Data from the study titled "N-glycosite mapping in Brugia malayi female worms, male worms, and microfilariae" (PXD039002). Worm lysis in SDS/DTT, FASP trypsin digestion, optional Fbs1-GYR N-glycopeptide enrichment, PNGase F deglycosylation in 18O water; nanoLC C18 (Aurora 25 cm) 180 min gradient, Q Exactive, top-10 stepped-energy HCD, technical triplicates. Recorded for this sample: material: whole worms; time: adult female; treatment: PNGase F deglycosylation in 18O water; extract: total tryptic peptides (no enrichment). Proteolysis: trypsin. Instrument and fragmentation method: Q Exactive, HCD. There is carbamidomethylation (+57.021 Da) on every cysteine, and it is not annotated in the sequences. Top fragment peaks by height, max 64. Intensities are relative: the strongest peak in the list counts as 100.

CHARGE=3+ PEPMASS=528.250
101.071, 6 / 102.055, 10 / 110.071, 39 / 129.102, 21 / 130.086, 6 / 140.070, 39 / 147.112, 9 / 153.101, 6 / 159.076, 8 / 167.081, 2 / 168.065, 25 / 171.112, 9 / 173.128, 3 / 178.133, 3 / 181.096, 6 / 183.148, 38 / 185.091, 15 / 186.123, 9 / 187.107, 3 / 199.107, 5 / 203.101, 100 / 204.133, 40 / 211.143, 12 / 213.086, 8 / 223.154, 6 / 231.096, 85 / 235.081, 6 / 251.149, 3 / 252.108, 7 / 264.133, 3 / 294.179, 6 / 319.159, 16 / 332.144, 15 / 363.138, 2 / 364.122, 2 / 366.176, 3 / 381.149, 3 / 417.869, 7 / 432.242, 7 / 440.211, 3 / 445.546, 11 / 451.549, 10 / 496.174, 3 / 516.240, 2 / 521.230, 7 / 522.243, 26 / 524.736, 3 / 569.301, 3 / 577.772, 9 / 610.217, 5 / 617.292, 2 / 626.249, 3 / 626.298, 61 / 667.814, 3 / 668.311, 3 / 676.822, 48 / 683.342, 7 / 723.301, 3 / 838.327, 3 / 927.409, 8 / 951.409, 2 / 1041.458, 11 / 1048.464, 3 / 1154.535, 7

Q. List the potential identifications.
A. TETPLNDENHIDGK
Probability: 99%

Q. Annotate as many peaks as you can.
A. 147.112 = y1; 204.133 = y2; 319.159 = y3; 432.242 = y4; 569.301 = y5; 683.342 = y6; 927.409 = y8; 1041.458 = y9; 521.230 = y9++; 1154.535 = y10; 577.772 = y10++; 626.298 = y11++; 417.869 = y11+++; 676.822 = y12++; 451.549 = y12+++; 231.096 = b2; 332.144 = b3; 129.102 = y1-H2O; 130.086 = y1-NH3; 186.123 = y2-H2O; 187.107 = y2-NH3; 617.292 = y11-H2O++; 667.814 = y12-H2O++; 668.311 = y12-NH3++; 213.086 = b2-H2O; 203.101 = a2; 522.243 = p-H2O+++; 171.112 = TP-CO internal; 181.096 = TP-H2O internal; 183.148 = PL-CO internal; 199.107 = TP internal; 211.143 = PL internal; 223.154 = HI-CO internal; 251.149 = HI internal; 252.108 = NH internal; 363.138 = ENH-H2O internal; 366.176 = HID internal; 381.149 = ENH internal; 440.211 = PLND internal; 496.174 = DENH internal; 102.055 = immonium E; 110.071 = immonium H